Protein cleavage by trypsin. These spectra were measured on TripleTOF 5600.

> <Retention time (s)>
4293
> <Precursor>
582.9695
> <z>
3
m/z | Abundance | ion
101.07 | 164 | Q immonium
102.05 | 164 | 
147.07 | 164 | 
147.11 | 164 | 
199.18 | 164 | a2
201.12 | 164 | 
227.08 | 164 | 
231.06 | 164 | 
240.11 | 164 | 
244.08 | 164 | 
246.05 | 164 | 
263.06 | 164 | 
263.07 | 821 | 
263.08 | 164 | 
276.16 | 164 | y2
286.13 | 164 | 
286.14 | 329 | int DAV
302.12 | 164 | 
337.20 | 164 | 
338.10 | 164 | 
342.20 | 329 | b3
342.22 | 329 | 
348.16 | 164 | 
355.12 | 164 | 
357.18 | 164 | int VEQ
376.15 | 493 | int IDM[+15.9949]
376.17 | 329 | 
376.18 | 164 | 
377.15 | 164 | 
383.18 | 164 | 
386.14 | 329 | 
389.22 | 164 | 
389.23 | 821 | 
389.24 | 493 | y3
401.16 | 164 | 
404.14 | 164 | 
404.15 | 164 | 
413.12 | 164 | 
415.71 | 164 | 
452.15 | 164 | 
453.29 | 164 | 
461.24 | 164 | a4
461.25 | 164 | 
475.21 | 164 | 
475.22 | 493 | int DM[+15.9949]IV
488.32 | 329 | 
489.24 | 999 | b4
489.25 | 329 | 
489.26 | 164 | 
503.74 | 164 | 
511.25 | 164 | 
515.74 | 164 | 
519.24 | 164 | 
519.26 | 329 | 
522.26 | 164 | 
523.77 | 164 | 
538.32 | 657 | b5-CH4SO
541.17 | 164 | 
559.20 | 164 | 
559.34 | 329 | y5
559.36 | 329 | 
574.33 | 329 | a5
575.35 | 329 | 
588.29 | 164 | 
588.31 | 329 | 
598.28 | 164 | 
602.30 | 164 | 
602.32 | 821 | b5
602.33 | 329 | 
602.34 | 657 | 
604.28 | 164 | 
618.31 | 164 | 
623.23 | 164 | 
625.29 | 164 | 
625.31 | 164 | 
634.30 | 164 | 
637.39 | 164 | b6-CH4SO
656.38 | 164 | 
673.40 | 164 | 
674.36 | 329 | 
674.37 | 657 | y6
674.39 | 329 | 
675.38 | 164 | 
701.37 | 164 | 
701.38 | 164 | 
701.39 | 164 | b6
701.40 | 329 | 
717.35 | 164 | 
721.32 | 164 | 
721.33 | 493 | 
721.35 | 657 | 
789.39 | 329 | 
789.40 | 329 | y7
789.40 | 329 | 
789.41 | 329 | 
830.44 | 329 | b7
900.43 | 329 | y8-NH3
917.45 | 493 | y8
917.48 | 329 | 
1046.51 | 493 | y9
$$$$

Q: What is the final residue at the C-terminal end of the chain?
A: It is lysine (K).

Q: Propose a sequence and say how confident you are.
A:
- LIDM[+15.9949]IVEQDDAVLEK [99%]

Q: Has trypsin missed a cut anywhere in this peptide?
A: No, none.

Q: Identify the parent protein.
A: Elongation factor G, chloroplastic (CHLRE_02g076250v5, A0A2K3E076), residues 293 to 307.

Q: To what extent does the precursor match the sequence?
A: Against the calculated m/z of 582.9658, the error is +6.3 ppm.